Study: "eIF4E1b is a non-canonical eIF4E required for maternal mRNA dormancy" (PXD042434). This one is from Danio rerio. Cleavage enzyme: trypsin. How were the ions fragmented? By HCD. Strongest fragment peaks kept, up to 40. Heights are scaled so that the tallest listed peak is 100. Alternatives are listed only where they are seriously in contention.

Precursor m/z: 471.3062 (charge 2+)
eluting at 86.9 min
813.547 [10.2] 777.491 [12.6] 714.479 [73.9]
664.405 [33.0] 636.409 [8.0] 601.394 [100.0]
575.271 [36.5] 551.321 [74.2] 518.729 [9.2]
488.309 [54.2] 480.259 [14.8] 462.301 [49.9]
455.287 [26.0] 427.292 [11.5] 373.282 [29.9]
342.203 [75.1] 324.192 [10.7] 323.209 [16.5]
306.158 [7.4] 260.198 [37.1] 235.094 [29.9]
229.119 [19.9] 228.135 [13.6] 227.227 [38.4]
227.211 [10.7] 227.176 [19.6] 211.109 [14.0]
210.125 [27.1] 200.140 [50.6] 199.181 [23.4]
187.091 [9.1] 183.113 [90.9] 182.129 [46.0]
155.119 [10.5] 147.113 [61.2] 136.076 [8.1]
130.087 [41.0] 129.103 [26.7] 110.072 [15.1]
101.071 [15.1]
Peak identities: y1 = 147.113, y2 = 260.198, y3 = 373.282, y4 = 488.309, y5 = 601.394, y6 = 714.479, y7 = 813.547, b2 = 228.135, y1-H2O = 129.103, y1-NH3 = 130.087, b2-H2O = 210.125, b2-NH3 = 211.109, b3-H2O = 323.209, b3-NH3 = 324.192, b5-H2O = 551.321, b6-H2O = 664.405, b7-H2O = 777.491, a1 = 101.071, a2 = 200.140, parent-H2O++ = 462.301, int(IL-CO) = 199.181, int(IL) = 227.176, int(LD) = 229.119, int(ILD) = 342.203, int(ILDL) = 455.287
Proposed peptide: QVILDLLK, 99%
Calculated monoisotopic mass: 940.5957 Da
Error: +2.3 ppm
Explained intensity: 73%
Backbone bonds with an ion: 7 of 7
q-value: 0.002
Protein: Uncharacterized protein si:dkey-45d16.4 isoform X3 (si:dkey-45d16.4, A0A8M9QAX7)
Location: 251-258
Measured neutral mass: 940.598 Da
Order taken from the database: none